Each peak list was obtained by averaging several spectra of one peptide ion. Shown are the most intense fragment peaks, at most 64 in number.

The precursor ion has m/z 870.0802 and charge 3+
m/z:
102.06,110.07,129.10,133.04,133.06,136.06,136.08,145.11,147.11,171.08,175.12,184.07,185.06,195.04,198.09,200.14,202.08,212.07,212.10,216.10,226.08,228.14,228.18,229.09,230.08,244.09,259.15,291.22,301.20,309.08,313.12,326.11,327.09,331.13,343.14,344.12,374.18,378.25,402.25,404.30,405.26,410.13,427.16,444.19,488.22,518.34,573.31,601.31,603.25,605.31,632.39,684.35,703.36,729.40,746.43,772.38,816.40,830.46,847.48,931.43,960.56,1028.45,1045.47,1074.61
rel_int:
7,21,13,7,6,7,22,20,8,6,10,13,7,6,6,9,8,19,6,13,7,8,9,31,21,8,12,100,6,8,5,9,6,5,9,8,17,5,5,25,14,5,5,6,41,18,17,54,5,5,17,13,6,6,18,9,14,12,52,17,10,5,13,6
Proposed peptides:
* (itraq4)-NDNITNDNC(cam)TNNNITNNNIK(itraq4) (confidence 99%)
Modifications: an iTRAQ 4-plex tag on the N-terminus, carbamidomethylation on C9 and an iTRAQ 4-plex tag on K20; Elemental formula: C97[13C]6H170N34[15N]2O41S
Peak labels:
133.04,C(cam) immonium
145.11,whole tag
198.09,internal TN-H2O
200.14,internal NI-CO
202.08,internal DN-CO
216.10,internal TN
228.14,internal NI
229.09,internal NN
230.08,internal DN
259.15,b1
291.22,y1
313.12,internal TND-H2O
331.13,internal TND
343.14,internal NNN
344.12,internal NDN
374.18,b2
404.30,y2
444.19,internal TNNN
488.22,b3
518.34,y3
573.31,a4
601.31,b4
632.39,y4
684.35,b5-H2O
729.40,y5-NH3
746.43,y5
816.40,b6
830.46,y6-NH3
847.48,y6
931.43,b7
960.56,y7
1028.45,b8-NH3
1045.47,b8
1074.61,y8

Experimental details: Source species: Plasmodium falciparum. The spectra were recorded with HCD fragmentation.